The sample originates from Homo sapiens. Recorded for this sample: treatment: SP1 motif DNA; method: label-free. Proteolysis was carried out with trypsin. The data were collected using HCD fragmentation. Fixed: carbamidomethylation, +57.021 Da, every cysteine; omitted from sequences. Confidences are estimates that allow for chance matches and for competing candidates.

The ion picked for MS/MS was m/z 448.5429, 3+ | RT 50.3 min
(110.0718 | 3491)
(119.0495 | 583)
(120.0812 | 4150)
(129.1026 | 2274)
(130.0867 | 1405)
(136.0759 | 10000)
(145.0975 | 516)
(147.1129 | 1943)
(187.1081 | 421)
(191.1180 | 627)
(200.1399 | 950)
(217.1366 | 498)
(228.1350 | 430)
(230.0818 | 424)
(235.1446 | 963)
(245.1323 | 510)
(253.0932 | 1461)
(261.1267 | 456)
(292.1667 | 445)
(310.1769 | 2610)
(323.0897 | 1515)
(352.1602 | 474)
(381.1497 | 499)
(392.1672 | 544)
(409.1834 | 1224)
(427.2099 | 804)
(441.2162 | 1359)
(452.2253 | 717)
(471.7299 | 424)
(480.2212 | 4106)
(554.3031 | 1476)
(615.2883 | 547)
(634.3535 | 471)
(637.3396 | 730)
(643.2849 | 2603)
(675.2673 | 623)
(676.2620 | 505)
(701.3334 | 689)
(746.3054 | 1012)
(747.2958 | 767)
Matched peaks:
imm(H) 110.0718
y1-H2O 129.1026
y1-NH3 130.0867
imm(Y) 136.0759
y1 147.1129
internal-LM-CO 217.1366
internal-VGA 228.1350
internal-LM 245.1323
b2 253.0932
internal-M[+15.9949]L 261.1267
y2-H2O 292.1667
y2 310.1769
b3 352.1602
internal-M[+15.9949]LM 392.1672
b4 409.1834
parent-CH4SO^3 427.2099
y3 441.2162
a5 452.2253
b5 480.2212
y4 554.3031
a6 615.2883
y5-CH4SO 637.3396
b6 643.2849
y5 701.3334
Peptide candidates:
1) HDVGAYM[+15.9949]LMYK | 0.99
Modifications: oxidation on M7 | Precursor mass error: +1.4 ppm | Share of listed intensity explained: 74% | Backbone bonds with an ion: 9 of 10 | Observed mass: 1342.607 Da | Order not shown by the fragments: H1-D2